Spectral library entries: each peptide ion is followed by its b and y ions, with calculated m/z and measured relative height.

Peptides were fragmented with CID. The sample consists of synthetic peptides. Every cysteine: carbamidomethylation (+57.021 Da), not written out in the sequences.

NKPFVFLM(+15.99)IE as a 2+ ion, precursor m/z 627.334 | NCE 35
243.145 160 b2
261.145 230 y2
367.205 10 b6(2+)
408.180 240 y3
423.747 20 b7(2+)
487.266 90 b4
497.265 220 b8(2+)
521.264 360 y4
553.807 490 b9(2+)
570.312 150 y9(2+)
586.335 749 b5
668.332 689 y5
733.403 310 b6
767.401 100 y6
846.487 280 b7
914.469 20 y7
993.523 579 b8
1011.522 999 y8
1106.607 140 b9
1139.617 10 y9

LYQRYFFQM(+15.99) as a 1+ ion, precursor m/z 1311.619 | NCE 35
561.314 140 b4
588.249 10 y4
724.378 70 b5
751.312 10 y5
871.446 70 b6
907.413 10 y6
1018.515 130 b7
1035.472 60 y7
1146.573 999 b8

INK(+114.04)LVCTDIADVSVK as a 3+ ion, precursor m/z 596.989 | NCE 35
216.644 20 y4(2+)
228.134 60 b2
235.640 20 b3(2+)
246.181 20 y2
309.676 20 y6(2+)
333.213 80 y3
341.716 40 b5(2+)
366.219 70 y7(2+)
421.731 200 b6(2+)
423.732 40 y8(2+)
432.282 120 y4
470.272 130 b3
472.255 110 b7(2+)
474.256 120 y9(2+)
529.769 579 b8(2+)
547.309 350 y5
554.271 749 y10(2+)
583.356 260 b4
586.311 270 b9(2+)
603.805 40 y11(2+)
618.346 999 y6
621.829 70 b10(2+)
660.347 110 y12(2+)
679.343 120 b11(2+)
682.425 400 b5
728.877 70 b12(2+)
731.430 380 y7
772.393 130 b13(2+)
781.416 440 y13(2+)
821.927 100 b14(2+)
838.438 170 y14(2+)
842.455 120 b6
846.457 270 y8
943.503 20 b7
947.504 240 y9
1058.530 80 b8
1107.535 50 y10

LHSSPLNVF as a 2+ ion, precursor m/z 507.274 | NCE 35
166.086 100 y1
265.155 60 y2
375.201 70 b7(2+)
379.198 20 y3
425.214 999 b4
589.334 20 y5
635.351 30 b6
749.394 190 b7
848.462 280 b8

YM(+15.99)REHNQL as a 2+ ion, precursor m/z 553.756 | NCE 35
260.160 32 y2
374.203 97 y3
424.179 113 b6(2+)
467.207 32 b3
472.224 16 y7(2+)
488.209 999 b7(2+)
511.262 64 y4
596.250 64 b4
733.309 210 b5
796.406 97 y6
847.352 177 b6

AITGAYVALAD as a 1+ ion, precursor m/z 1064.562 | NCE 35
488.271 10 y5
577.298 50 b6
651.335 20 y6
676.366 150 b7
747.404 410 b8
860.488 739 b9
880.441 20 y9
931.525 999 b10